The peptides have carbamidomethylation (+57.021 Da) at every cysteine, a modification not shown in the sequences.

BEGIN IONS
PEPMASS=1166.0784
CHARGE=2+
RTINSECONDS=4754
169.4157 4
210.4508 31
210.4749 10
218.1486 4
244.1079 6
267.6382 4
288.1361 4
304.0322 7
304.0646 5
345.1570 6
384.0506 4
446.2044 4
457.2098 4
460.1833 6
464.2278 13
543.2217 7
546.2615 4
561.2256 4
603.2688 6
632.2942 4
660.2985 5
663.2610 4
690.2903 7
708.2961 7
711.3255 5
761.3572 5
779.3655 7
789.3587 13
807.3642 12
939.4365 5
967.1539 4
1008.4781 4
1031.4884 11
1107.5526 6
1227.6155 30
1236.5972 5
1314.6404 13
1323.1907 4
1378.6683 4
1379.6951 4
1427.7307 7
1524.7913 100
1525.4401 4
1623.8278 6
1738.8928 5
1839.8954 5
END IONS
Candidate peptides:
1) FTGWTDVPLSPVGEQEAVEAAK 90%
Mods: none; Calculated mass: 2330.1430 Da; Mass error: -0.3 ppm; Matched intensity: 59%; Organism: Toxoplasma gondii; Neutral mass: 2330.142 Da
Explained peaks: {"y2": 218.1486, "int. GW": 244.1079, "b3-18": 288.1361, "int. TGW": 345.1570, "int. TGWT": 446.2044, "int. GWTD": 460.1833, "b6-18": 690.2903, "b6": 708.2961, "a7": 779.3655, "b7-18": 789.3587, "b7": 807.3642, "y10": 1031.4884, "y12": 1227.6155, "y13": 1314.6404, "y14": 1427.7307, "y15": 1524.7913, "y16": 1623.8278, "y17": 1738.8928}

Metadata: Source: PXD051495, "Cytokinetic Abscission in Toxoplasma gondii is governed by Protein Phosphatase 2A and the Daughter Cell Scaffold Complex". Organism(s): Toxoplasma gondii. Enzyme: trypsin. MS instrument: Q Exactive HF.